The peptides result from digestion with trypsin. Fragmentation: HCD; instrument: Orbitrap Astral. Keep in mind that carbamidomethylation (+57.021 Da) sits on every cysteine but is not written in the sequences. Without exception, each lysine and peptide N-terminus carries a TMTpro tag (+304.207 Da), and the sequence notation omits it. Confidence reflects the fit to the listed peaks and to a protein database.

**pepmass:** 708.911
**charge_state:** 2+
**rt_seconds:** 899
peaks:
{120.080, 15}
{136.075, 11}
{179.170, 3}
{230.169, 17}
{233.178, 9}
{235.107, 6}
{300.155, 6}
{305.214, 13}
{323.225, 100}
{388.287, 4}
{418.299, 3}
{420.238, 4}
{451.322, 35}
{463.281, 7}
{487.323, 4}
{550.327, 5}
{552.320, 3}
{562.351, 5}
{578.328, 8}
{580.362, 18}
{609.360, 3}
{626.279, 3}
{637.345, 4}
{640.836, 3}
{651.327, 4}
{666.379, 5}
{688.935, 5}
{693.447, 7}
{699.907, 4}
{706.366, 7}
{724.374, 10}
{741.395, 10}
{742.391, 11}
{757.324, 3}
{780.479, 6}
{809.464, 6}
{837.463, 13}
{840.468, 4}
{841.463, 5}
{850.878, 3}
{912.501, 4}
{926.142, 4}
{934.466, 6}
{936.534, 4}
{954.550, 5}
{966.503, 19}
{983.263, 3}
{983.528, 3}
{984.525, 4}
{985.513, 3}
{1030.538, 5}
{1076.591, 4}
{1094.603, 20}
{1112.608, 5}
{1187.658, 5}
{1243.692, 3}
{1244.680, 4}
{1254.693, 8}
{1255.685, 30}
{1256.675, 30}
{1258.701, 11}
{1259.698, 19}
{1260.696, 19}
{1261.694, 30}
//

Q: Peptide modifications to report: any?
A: Modifications to report: none.

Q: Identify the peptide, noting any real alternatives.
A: ASSSSLEK
Assignment confidence: very strong, 98%

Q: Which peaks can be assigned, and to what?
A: y1 451.32, b7 966.50, y2 580.36, b6 837.46, whole tag 305.21, b5 724.37, y3 693.45, b5-H2O 706.37, b2 463.28, a6 809.46, y4 780.48, y6 954.55, y2-H2O 562.35, parent-H2O^2+ 699.91, y6-H2O 936.53, b4 637.35

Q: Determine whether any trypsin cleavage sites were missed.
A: No missed cleavages.

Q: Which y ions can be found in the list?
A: y1, y2, y3, y4 and y6.

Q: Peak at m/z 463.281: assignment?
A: You are looking at b2 at m/z 463.281, which corresponds to the first 2 residues (AS), charge 1+.